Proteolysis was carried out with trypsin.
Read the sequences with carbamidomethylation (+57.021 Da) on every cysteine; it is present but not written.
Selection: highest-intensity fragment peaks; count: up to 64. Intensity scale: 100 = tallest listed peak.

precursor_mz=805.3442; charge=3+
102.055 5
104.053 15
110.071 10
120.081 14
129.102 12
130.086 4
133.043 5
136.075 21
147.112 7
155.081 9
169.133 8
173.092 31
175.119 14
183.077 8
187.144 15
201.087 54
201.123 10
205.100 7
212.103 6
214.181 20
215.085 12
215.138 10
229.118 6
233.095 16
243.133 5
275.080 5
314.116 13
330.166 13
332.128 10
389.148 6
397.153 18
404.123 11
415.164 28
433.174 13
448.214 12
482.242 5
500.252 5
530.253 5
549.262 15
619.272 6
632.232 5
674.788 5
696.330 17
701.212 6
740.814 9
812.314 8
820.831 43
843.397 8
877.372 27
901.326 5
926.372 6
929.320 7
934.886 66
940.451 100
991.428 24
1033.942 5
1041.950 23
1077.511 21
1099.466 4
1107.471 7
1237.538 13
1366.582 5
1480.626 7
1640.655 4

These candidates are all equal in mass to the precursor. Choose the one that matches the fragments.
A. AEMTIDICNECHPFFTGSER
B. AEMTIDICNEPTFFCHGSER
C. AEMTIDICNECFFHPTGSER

Option A, AEMTIDICNECHPFFTGSER. Looking at matched b and y ions, we get 22 for A, 17 for B and 19 for C.

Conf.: 99%
Assigned peaks: E immonium 102.055, M immonium 104.053, H immonium 110.071, F immonium 120.081, C(cam) immonium 133.043, a2 173.092, y1 175.119, b2-H2O 183.077, internal TI-CO 187.144, b2 201.087, internal ID-CO 201.123, internal MT-CO 205.100, internal MT-H2O 215.085, internal TI 215.138, internal ID 229.118, internal MT 233.095, internal CN 275.080, b3-H2O 314.116, internal TID 330.166, b3 332.128, internal DIC 389.148, internal CNE 404.123, b4-H2O 415.164, b4 433.174, y4 448.214, y9-H2O++ 530.253, y5 549.262, y10++ 619.272, y11-H2O++ 674.788, y6 696.330, y12++ 740.814, y13-NH3++ 812.314, y13++ 820.831, y7 843.397, y14++ 877.372, y15-NH3++ 926.372, y15++ 934.886, y8 940.451, y16++ 991.428, y17++ 1041.950, y9 1077.511, y18++ 1107.471, y10 1237.538, y11 1366.582, y12 1480.626, y13 1640.655